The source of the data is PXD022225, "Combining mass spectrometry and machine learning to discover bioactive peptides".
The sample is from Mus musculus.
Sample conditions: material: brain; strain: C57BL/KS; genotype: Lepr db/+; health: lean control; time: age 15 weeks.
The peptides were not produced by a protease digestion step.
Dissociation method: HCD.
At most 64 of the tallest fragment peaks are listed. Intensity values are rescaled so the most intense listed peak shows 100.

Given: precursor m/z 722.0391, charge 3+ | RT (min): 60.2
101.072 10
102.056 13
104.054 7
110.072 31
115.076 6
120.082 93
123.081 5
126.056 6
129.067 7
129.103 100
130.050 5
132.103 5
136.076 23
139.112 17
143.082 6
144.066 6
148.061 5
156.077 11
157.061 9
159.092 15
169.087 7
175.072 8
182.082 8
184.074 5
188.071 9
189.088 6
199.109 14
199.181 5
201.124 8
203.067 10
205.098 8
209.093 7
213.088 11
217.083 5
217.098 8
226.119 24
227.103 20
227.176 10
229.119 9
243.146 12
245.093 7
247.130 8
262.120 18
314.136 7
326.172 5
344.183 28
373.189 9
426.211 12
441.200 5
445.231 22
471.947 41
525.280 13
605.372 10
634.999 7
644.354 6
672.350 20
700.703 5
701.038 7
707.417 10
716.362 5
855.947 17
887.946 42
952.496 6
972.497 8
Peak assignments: 132.103 [y1 +L]; 887.946 [y15^2]; 634.999 [y16^3 +K]; 262.120 [b2 +FN]; 855.947 [y15-CH4SO^2]; 245.093 [b2-NH3]; 373.189 [b3-NH3]; 700.703 [p-CH4SO^3]; 716.362 [p-NH3^3]; 326.172 [int PDI]; 441.200 [int PDID]; 102.056 [imm. E]; 104.054 [imm. M]; 120.082 [imm. F]; 159.092 [imm. W]; 701.038 [p-CH4SO^3 M+1]
Assignment: FNKPDIDAWELRKGM[+15.9949]NTL 0.60
Precursor neutral mass: 2163.095 Da